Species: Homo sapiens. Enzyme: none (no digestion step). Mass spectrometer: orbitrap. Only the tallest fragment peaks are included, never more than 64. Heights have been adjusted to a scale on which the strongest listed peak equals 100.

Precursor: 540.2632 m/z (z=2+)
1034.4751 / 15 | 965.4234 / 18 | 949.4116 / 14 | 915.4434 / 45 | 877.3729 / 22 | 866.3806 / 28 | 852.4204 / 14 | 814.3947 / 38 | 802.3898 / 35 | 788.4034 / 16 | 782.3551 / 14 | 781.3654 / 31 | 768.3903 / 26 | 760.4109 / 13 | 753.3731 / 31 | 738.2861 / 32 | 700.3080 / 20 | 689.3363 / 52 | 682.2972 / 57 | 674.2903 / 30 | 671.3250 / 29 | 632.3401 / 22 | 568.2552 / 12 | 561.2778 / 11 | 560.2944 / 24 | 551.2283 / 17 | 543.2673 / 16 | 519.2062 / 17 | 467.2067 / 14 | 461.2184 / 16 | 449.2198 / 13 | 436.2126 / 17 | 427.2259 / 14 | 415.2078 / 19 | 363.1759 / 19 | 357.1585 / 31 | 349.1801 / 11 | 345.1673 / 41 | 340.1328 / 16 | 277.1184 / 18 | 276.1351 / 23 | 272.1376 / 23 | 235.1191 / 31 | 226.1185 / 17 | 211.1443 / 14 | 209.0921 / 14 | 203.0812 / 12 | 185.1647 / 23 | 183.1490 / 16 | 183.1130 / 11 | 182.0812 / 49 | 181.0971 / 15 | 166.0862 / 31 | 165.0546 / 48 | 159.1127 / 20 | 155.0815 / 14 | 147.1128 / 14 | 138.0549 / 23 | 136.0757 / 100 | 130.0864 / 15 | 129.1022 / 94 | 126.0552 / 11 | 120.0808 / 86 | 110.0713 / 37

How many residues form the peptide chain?
9 residues in total.

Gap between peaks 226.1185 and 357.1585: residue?
It works out to 131.0400, which fits methionine (M) (residue mass 131.0405).

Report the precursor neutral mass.
Using (m/z − 1.00728) × 2, the mass is 1078.512 Da.

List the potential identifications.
{"QPMQTNVVY": 0.98}

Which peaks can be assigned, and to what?
ion	m/z
imm Y	136.08
y1	182.08
b2-NH3	209.09
b2	226.12
b3-NH3	340.13
b3	357.16
b4-H2O	467.21
b5-H2O	568.26
b6-H2O	682.30
b6	700.31
b7-H2O	781.37
b7-NH3	782.36

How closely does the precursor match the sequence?
The mass error is +0.1 ppm, as the calculated m/z is 540.2631.

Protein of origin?
Nuclear factor of activated T-cells, cytoplasmic 3 (NFATC3, Q12968), residues 803 to 811.